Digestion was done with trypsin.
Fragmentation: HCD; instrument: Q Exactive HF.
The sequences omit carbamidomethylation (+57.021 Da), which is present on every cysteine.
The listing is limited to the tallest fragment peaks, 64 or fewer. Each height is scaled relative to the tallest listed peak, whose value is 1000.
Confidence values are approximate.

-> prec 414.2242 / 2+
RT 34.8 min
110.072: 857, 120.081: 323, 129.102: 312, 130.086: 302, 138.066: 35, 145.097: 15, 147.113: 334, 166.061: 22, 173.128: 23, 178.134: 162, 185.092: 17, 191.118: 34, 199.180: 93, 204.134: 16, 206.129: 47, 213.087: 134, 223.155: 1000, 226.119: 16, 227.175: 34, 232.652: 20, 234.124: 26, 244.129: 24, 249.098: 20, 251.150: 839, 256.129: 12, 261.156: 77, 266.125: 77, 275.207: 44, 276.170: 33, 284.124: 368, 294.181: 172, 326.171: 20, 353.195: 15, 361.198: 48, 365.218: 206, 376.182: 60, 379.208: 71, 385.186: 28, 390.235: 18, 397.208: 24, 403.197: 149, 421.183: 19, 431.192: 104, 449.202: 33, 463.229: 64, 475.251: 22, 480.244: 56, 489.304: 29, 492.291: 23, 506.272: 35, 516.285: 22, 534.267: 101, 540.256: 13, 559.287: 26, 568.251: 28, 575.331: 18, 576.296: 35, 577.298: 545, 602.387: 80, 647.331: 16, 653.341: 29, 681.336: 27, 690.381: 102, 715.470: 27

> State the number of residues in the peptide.
Residue count: 7.

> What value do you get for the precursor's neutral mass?
The value is 826.434 Da, the product of (m/z − 1.00728) and 2.

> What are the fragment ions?
| m/z | ion |
|---|---|
| 147.113 | y1 +K |
| 294.181 | y2 +F |
| 365.218 | y3 +A |
| 480.244 | y4 +D |
| 577.298 | y5 +P |
| 690.381 | y6 +L |
| 251.150 | b2 +HL |
| 463.229 | b4 +PD |
| 534.267 | b5 +A |
| 681.336 | b6 +F |
| 129.102 | y1-H2O |
| 130.086 | y1-NH3 |
| 276.170 | y2-H2O |
| 559.287 | y5-H2O |
| 223.155 | a2 |
| 506.272 | a5 |
| 653.341 | a6 |
| 185.092 | internal PD-CO |
| 213.087 | internal PD |
| 284.124 | internal PDA |
| 326.171 | internal LPD |
| 397.208 | internal LPDA |
| 431.192 | internal PDAF |
| 110.072 | H immonium |
| 120.081 | F immonium |

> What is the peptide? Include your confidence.
#1 HLPDAFK - near certain, 99%

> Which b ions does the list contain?
b2, b4, b5 and b6.

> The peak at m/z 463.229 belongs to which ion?
The ion observed at m/z 463.229 is b4. It represents the first 4 residues (HLPD), charge 1+.